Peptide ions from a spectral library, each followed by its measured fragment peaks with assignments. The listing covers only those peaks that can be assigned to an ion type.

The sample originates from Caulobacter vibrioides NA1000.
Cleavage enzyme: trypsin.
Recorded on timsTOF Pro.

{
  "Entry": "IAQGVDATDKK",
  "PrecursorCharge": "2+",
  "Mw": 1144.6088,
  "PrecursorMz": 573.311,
  "mz": [244.130, 275.206, 313.185, 370.209, 390.233, 400.183, 403.142, 472.242, 491.281, 544.310, 562.321, 659.337, 677.347, 776.414, 815.424, 833.439, 943.488, 944.471, 961.494, 1015.522, 1032.533, 1145.620],
  "intensity": [23, 252, 93, 42, 85, 27, 29, 421, 164, 43, 373, 25, 348, 109, 30, 999, 29, 977, 597, 43, 886, 760],
  "annotation": ["internal DK", "y2", "b3", "b4", "y3", "internal QGVD", "internal DATD", "y9-H2O^2+", "y4", "y5-H2O", "y5", "y6-H2O", "y6", "y7", "y8-H2O", "y8", "y9-H2O", "y9-NH3", "y9", "y10-NH3", "y10", "precursor"]
}
Reliability: confident

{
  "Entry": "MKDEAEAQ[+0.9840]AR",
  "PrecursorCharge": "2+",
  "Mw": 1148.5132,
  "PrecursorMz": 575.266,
  "mz": [229.127, 375.163, 375.201, 388.183, 401.168, 446.235, 487.189, 500.741, 501.230, 504.208, 509.742, 558.253, 566.255, 646.319, 704.300, 757.353, 775.352, 872.381, 890.380, 1018.483, 1149.521],
  "intensity": [26, 39, 26, 20, 78, 34, 17, 55, 92, 82, 261, 16, 27, 288, 39, 59, 126, 37, 490, 33, 999],
  "annotation": ["y2-NH3", "b3", "y3", "y7^2+", "internal EAEA", "y4", "b4-NH3", "y9-H2O^2+", "y9-NH3^2+", "b4", "y9^2+", "y5-NH3", "precursor-H2O^2+", "y6", "b6", "y7-H2O", "y7", "y8-H2O", "y8", "y9", "precursor"]
}
Reliability: confident

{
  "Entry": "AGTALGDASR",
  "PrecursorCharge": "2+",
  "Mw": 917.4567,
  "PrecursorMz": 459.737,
  "mz": [230.111, 283.141, 333.185, 386.702, 396.224, 448.214, 450.732, 505.235, 600.302, 618.319, 672.332, 689.357, 790.402, 829.417],
  "intensity": [143, 83, 303, 54, 48, 108, 68, 999, 62, 685, 28, 339, 42, 167],
  "annotation": ["b3", "b4-H2O", "y3", "y8-H2O^2+", "b5-H2O", "y4", "precursor-H2O^2+", "y5", "y6-H2O", "y6", "y7-NH3", "y7", "y8", "y9-H2O"]
}
Reliability: confident

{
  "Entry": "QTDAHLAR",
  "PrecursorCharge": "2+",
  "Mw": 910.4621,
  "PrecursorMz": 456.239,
  "mz": [246.155, 248.655, 341.687, 342.210, 359.243, 398.166, 496.304, 536.211, 567.336, 682.363, 783.412],
  "intensity": [237, 110, 154, 88, 999, 148, 552, 164, 339, 780, 405],
  "annotation": ["y2", "y4^2+", "y6^2+", "y3-NH3", "y3", "b4-H2O", "y4", "b5-NH3", "y5", "y6", "y7"]
}
Reliability: confident